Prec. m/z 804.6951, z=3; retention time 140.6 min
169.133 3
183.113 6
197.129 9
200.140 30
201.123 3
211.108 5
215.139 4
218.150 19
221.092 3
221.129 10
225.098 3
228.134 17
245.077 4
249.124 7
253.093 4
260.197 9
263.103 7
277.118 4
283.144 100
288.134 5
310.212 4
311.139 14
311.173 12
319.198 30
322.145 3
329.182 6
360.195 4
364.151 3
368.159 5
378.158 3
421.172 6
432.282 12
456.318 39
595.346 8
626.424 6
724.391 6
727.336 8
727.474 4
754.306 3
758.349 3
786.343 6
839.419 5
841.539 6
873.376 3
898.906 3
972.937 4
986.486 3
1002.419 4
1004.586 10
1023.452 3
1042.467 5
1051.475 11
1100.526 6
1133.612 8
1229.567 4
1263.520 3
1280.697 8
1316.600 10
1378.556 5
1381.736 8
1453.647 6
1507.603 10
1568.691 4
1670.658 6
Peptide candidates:
* FYGTFDLDHSENFDEYLTAK | confident
Modifications: none
Explained intensity: 63%
Backbone bonds with an ion: 15 of 19
Measured neutral mass: 2411.063 Da
Residues whose order the peaks leave open: F1-Y2, T4-F5, D6-L7, A19-K20
Ions assigned:
197.129: int. LT-H2O
200.140: y2-H2O+
201.123: y2-NH3+
215.139: int. LT
218.150: y2+
221.092: int. YG
221.129: int. TF-CO
225.098: int. HS
245.077: int. DE
249.124: int. TF
253.093: int. DH
263.103: int. FD
283.144: a2+
311.139: b2+
319.198: y3+
364.151: int. TFD
368.159: b3+
421.172: int. GTFD
432.282: y4+
595.346: y5+
724.391: y6+
727.336: y12++
839.419: y7+
898.906: y15++
986.486: y8+
1042.467: y18-H2O++
1051.475: y18++
1100.526: y9+
1229.567: y10+
1316.600: y11+
1453.647: y12+
1568.691: y13+
1670.658: b14-H2O+

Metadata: Species listed for the study: Caenorhabditis elegans and Homo sapiens. The protease here was trypsin. Acquisition: HCD on Q Exactive HF.